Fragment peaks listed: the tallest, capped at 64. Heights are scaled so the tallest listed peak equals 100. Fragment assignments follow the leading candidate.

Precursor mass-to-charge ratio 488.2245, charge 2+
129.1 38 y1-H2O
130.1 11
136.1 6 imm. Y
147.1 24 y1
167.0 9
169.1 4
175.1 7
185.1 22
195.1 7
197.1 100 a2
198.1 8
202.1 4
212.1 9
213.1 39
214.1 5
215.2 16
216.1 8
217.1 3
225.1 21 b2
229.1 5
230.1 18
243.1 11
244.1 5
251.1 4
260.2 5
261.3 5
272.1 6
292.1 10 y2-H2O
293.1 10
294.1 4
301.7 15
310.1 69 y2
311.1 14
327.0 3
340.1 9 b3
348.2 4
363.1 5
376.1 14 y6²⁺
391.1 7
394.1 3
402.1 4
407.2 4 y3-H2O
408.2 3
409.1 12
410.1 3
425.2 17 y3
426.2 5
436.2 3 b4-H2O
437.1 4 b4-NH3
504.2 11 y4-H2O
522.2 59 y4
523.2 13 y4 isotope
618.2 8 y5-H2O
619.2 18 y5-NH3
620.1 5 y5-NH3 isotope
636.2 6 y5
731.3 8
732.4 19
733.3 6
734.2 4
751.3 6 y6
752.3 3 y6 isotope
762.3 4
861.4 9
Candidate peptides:
1) (-nh3)-QIDNPDYK (0.99)
Mods: ammonia loss on the N-terminus; Formula: C43H62N10O16; Monoisotopic mass: 974.4345 Da; Intensity explained: 56%; Cleavages seen: 6 of 7; Protein: Calreticulin (Calr, P18418); Observed mass: 974.434 Da; Order not fixed by the main ion series: Q1-I2

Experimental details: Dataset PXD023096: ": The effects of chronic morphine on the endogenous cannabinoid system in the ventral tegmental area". Origin (species): Rattus norvegicus. The sample: strain: Sprague Dawley; material: ventral tegmental area tissue; extract: RIPA lysate, SDS-PAGE in-gel trypsin digest. Measured on Orbitrap Fusion Lumos. Fragments were measured at unit resolution, so match them within 0.5 m/z.